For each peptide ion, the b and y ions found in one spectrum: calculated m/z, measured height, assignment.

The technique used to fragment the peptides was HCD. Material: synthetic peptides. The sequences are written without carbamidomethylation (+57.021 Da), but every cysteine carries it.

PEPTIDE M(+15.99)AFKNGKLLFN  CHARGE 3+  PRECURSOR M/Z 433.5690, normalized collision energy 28
(133.061,100%) [y1];
(219.080,12%) [b2];
(280.129,12%) [y2];
(366.148,8%) [b3];
(453.747,9%) [b8++];
(467.279,4%) [y8++];
(506.297,2%) [y4];
(510.289,14%) [b9++];
(540.814,5%) [y9++];
(576.332,8%) [y10++];
(583.823,7%) [b10++];
(608.286,1%) [b5];
(665.308,1%) [b6];
(691.414,4%) [y6];
(793.403,3%) [b7];
(805.457,4%) [y7];
(906.487,2%) [b8]

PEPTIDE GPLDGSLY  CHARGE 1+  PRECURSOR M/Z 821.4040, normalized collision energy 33
(155.081,65%) [b2];
(182.081,9%) [y1];
(268.166,42%) [b3];
(295.165,19%) [y2];
(382.197,4%) [y3];
(383.193,100%) [b4];
(440.214,15%) [b5];
(527.246,35%) [b6];
(554.246,5%) [y5];
(640.330,18%) [b7];
(764.383,5%) [y7]

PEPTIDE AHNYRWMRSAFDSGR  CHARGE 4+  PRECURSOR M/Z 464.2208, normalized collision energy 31
(175.119,3%) [y1];
(209.103,21%) [b2];
(232.140,2%) [y2];
(319.172,19%) [y3];
(321.659,1%) [b5++];
(323.146,2%) [b3];
(434.199,9%) [y4];
(448.223,1%) [y8++];
(456.891,2%) [y11+++];
(511.246,11%) [y12+++];
(512.570,4%) [b12+++];
(513.743,2%) [y9++];
(549.260,100%) [y13+++];
(581.268,3%) [y5];
(594.946,33%) [y14+++];
(606.783,5%) [y10++];
(652.305,1%) [y6];
(739.337,2%) [y7]

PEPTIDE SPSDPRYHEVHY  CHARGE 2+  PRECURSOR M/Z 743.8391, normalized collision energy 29
(185.092,7%) [b2];
(272.124,2%) [b3];
(319.140,81%) [y2];
(387.151,26%) [b4];
(418.208,14%) [y3];
(470.717,3%) [b8++];
(535.239,18%) [b9++];
(547.251,4%) [y4];
(550.767,100%) [y8++];
(584.773,13%) [b10++];
(640.305,2%) [b6];
(651.797,2%) [y10++];
(653.302,33%) [b11++];
(684.310,4%) [y5];
(700.323,4%) [y11++];
(803.368,1%) [b7];
(847.373,1%) [y6];
(940.427,3%) [b8];
(1069.470,15%) [b9];
(1100.527,14%) [y8];
(1168.538,25%) [b10]

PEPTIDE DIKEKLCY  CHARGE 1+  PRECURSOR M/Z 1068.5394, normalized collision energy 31
(229.118,8%) [b2];
(342.112,37%) [y2];
(357.213,22%) [b3];
(455.196,9%) [y3];
(486.256,100%) [b4];
(583.291,71%) [y4];
(614.351,43%) [b5];
(712.333,33%) [y5];
(727.435,85%) [b6];
(840.428,30%) [y6];
(887.466,35%) [b7];
(953.512,14%) [y7]

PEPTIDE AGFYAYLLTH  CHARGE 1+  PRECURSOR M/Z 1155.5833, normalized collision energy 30
(156.077,78%) [y1];
(257.124,100%) [y2];
(276.134,29%) [b3];
(370.208,62%) [y3];
(439.198,54%) [b4];
(483.293,46%) [y4];
(510.235,96%) [b5];
(646.356,46%) [y5];
(673.298,89%) [b6];
(717.393,21%) [y6];
(786.382,64%) [b7];
(899.466,16%) [b8]

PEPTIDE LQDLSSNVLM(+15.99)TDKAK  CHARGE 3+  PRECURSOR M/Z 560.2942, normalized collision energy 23
(242.150,22%) [b2];
(346.245,2%) [y3];
(357.177,6%) [b3];
(411.723,1%) [y7++];
(470.261,2%) [b4];
(561.795,3%) [y10++];
(562.320,3%) [y5];
(605.311,13%) [y11++];
(661.853,11%) [y12++];
(709.355,5%) [y6];
(719.366,100%) [y13++];
(758.368,2%) [b7];
(783.396,18%) [y14++];
(822.439,4%) [y7];
(857.436,1%) [b8]

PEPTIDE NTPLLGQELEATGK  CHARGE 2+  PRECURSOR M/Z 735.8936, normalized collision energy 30
(147.113,2%) [y1];
(204.134,9%) [y2];
(216.098,16%) [b2];
(305.182,8%) [y3];
(313.151,2%) [b3];
(376.219,11%) [y4];
(426.235,5%) [b4];
(505.262,7%) [y5];
(523.280,2%) [y10++];
(539.319,2%) [b5];
(579.822,2%) [y11++];
(618.346,7%) [y6];
(628.348,100%) [y12++];
(678.872,3%) [y13++];
(747.388,9%) [y7];
(875.447,7%) [y8];
(932.468,61%) [y9];
(1045.552,41%) [y10];
(1158.636,11%) [y11];
(1255.689,37%) [y12]